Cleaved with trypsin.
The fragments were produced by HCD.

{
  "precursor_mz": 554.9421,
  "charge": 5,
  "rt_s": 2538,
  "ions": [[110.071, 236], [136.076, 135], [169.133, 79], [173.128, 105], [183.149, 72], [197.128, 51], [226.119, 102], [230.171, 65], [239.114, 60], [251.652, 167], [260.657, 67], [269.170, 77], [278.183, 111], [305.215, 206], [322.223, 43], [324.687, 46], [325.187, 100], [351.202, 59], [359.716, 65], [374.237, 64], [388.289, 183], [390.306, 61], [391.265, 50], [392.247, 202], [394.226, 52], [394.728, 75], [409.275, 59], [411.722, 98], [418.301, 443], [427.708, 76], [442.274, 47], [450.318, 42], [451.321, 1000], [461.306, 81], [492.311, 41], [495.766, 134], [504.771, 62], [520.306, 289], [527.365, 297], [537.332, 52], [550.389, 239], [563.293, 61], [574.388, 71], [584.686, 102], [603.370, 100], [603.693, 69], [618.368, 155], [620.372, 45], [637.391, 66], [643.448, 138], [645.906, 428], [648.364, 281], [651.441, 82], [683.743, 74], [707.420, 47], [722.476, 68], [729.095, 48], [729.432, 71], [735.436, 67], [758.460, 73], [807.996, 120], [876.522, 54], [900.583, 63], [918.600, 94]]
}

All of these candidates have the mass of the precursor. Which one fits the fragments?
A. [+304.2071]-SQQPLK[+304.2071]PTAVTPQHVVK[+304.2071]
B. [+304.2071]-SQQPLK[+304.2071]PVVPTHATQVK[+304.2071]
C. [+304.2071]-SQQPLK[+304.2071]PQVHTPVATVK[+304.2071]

The answer is [+304.2071]-SQQPLK[+304.2071]PQVHTPVATVK[+304.2071], option C.

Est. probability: 0.99
Annotated peaks: Imm-H = 110.07, int. PV-CO = 169.13, int. PV = 197.13, int. QP = 226.12, int. HT = 239.11, intact tag = 305.22, int. PQV = 325.19, b1 = 392.25, y1 = 451.32, a2 = 492.31, b2 = 520.31, y2 = 550.39, int. PQVHT = 563.29, b10^3 = 584.69, b11^3 = 618.37, a3 = 620.37, b6-NH3^2 = 637.39, int. PLK[+304.2071] = 643.45, b6^2 = 645.91, b3 = 648.36, y3 = 651.44, b13^3 = 683.74, b14^3 = 707.42, y4 = 722.48, b8^2 = 758.46, b9^2 = 808.00, b10^2 = 876.52, y6-H2O = 900.58, y6 = 918.60